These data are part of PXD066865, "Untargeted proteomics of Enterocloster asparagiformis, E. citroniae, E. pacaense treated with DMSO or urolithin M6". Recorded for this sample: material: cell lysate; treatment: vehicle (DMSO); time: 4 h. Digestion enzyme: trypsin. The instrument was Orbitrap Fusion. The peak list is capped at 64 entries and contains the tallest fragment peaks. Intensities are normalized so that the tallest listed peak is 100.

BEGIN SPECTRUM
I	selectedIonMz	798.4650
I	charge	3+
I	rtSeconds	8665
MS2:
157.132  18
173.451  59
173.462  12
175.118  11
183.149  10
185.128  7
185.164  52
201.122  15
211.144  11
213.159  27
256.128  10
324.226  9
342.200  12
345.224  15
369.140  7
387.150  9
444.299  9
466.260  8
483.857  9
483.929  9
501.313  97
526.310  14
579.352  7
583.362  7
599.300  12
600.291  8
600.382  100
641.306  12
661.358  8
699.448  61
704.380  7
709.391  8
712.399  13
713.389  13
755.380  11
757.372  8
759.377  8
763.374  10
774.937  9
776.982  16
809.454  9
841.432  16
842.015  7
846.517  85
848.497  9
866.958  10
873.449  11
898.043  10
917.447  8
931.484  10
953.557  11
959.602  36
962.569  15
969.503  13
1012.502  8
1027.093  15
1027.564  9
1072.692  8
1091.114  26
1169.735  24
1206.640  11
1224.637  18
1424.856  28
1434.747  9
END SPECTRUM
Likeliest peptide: LVEEQLEKPGTPLLFVVGVLGR [99%]
Modifications: none
Chemical formula: C111H185N27O31
Error: +0.1 ppm
Intensity explained: 66%
Protein: ATP synthase gamma chain (atpG, C0DBM0)
Protein positions: 103-124
Measured neutral mass: 2392.373 Da
Order not fixed by the main ion series: L1-V2, E4-Q5, L6-E7, P9-T11, L20-G21
Ions assigned: y1 at 175.118, internal-PL-CO at 183.149, a2 at 185.164, internal-PL at 211.144, b2 at 213.159, internal-PGT at 256.128, internal-PLL at 324.226, b3 at 342.200, y3 at 345.224, internal-EEQ-H2O at 369.140, internal-EEQ at 387.150, y4 at 444.299, y5 at 501.313, internal-PGTPLL at 579.352, y6-NH3 at 583.362, b5 at 599.300, y6 at 600.382, b12²⁺ at 661.358, y7 at 699.448, y15²⁺ at 776.982, b7 at 841.432, y8 at 846.517, y17²⁺ at 898.043, y18-NH3²⁺ at 953.557, y9 at 959.602, y10 at 1072.692, y20²⁺ at 1091.114, y11 at 1169.735, b11-H2O at 1206.640, b11 at 1224.637, y14 at 1424.856